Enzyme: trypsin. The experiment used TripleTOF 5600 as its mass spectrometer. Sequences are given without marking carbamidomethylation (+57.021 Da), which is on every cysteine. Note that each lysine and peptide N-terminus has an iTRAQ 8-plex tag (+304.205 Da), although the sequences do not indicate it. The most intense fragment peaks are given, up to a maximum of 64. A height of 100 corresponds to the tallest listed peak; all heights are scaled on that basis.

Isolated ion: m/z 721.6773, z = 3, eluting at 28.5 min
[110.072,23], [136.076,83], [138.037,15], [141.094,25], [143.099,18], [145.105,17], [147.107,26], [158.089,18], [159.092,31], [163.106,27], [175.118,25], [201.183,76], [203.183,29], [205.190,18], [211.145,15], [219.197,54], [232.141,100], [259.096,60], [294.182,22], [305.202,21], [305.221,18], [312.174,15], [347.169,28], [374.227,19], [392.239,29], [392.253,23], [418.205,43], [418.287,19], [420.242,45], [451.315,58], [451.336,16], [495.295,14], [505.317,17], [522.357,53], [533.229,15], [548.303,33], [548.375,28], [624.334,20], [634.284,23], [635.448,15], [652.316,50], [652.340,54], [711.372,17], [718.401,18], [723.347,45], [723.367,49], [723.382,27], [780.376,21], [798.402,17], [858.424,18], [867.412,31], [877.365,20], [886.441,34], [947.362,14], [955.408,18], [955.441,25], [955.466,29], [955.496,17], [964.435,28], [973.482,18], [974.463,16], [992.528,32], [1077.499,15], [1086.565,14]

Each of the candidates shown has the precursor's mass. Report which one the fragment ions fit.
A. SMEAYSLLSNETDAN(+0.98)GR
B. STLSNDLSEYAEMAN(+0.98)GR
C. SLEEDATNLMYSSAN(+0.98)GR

Result: A, SMEAYSLLSNETDAN(+0.98)GR. Matched b and y ions by option: 13 for A, 5 for B and 5 for C.

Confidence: 0.99
Peak assignments: 136.076 immonium Y, 175.118 y1, 232.141 y2, 347.169 y3, 392.239 b1, 418.205 y4, 495.295 a2, 533.229 y5, 624.334 a3, 634.284 y6, 652.316 b3, 723.367 b4, 877.365 y8, 886.441 b5, 947.362 y9-NH3, 955.441 b6-H2O, 1077.499 y10, 1086.565 b7